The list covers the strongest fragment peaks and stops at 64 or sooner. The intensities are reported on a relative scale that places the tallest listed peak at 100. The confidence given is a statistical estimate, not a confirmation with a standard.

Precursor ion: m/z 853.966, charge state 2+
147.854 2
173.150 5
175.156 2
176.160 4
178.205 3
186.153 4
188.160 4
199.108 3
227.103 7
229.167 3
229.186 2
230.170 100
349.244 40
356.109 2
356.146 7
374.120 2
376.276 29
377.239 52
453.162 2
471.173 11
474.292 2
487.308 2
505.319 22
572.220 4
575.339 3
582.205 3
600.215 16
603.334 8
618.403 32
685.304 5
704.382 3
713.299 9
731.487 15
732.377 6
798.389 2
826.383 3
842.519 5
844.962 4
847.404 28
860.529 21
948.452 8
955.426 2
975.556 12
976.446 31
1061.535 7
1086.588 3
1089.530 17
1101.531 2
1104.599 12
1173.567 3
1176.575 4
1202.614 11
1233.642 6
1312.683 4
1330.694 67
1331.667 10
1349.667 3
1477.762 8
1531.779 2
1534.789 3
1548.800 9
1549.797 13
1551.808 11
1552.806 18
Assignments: 376.276 = y1+ | 505.319 = y2+ | 618.403 = y3+ | 731.487 = y4+ | 860.529 = y5+ | 975.556 = y6+ | 1104.599 = y7+ | 1233.642 = y8+ | 1330.694 = y9+ | 377.239 = b1+ | 474.292 = b2+ | 603.334 = b3+ | 732.377 = b4+ | 847.404 = b5+ | 976.446 = b6+ | 1089.530 = b7+ | 1202.614 = b8+ | 1331.667 = b9+ | 487.308 = y2-H2O+ | 842.519 = y5-H2O+ | 1086.588 = y7-H2O+ | 1312.683 = y9-H2O+ | 349.244 = a1+ | 575.339 = a3+ | 704.382 = a4+ | 948.452 = a6+ | 1061.535 = a7+ | 844.962 = parent-H2O++ | 199.108 = int. PE-CO | 227.103 = int. PE | 356.109 = int. EED-H2O | 356.146 = int. PEE | 374.120 = int. EED | 471.173 = int. PEED | 600.215 = int. PEEDE | 713.299 = int. PEEDEI | 230.170 = intact tag
First choice: [TMT6plex]-FPEEDEILEK[TMT6plex] [0.99]
Formula: C72[13C]8H125N13[15N]2O25 | Cleavages seen: 9 of 9 | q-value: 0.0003 | From protein: Eukaryotic translation initiation factor 2 subunit 2 (Eif2s2, Q99L45) | Order taken from the database: none

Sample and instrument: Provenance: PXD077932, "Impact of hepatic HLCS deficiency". Organism(s): Mus musculus. The sample: run type: fraction series; material: liver; genotype: Hlcs floxed; time: 24 h fasted; tmt mix: eGFP-injected control and iCre-injected Hlcs liver knockout; fraction: 18. The proteins were cleaved with trypsin. The instrument in this experiment was Orbitrap Fusion Lumos; ions were fragmented by HCD.